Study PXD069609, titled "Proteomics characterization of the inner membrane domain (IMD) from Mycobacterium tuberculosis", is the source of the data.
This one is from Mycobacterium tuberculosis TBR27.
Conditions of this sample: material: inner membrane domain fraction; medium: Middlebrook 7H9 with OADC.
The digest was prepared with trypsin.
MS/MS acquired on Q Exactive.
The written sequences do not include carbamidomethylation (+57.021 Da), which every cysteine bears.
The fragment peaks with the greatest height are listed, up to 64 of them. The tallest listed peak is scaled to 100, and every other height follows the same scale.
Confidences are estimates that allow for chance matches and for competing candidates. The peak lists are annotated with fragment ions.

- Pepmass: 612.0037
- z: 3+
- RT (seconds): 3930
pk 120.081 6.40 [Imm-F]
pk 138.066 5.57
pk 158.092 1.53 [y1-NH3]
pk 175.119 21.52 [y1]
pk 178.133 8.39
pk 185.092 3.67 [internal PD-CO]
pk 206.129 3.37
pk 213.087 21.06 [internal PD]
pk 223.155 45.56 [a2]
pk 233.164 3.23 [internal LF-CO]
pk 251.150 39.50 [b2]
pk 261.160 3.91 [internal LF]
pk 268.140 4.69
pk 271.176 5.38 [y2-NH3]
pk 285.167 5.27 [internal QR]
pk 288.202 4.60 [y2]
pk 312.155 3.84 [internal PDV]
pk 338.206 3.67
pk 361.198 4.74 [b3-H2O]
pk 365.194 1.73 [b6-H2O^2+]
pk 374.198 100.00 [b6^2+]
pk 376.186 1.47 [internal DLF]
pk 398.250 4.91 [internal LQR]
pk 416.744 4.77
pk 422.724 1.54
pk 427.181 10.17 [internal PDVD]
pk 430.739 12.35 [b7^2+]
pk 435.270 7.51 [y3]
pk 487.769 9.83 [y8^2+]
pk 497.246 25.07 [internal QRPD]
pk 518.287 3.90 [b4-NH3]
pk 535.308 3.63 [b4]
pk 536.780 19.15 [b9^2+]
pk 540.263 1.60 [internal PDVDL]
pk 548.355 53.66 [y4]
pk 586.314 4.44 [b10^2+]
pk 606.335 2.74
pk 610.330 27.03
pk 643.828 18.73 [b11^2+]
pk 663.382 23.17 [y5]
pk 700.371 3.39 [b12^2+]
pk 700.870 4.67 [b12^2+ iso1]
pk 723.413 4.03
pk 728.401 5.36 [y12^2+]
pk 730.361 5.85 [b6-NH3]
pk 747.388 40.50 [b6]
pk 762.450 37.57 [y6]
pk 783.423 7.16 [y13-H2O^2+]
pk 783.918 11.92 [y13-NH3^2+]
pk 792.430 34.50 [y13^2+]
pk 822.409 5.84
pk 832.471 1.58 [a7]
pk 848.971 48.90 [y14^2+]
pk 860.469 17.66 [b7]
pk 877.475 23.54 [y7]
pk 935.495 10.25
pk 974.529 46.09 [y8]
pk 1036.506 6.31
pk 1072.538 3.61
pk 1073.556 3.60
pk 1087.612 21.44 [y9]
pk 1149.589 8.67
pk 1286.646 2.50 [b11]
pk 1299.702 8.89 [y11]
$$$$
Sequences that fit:
* HLQRPDIPDVDLFLR	high
Modified residues: none; Share of listed intensity explained: 88%; Bond coverage: 13 of 14; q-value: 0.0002; Protein: Decaprenyl diphosphate synthase (uppS, P9WFF7); Observed mass: 1832.989 Da; Order not fixed by the main ion series: P5-D6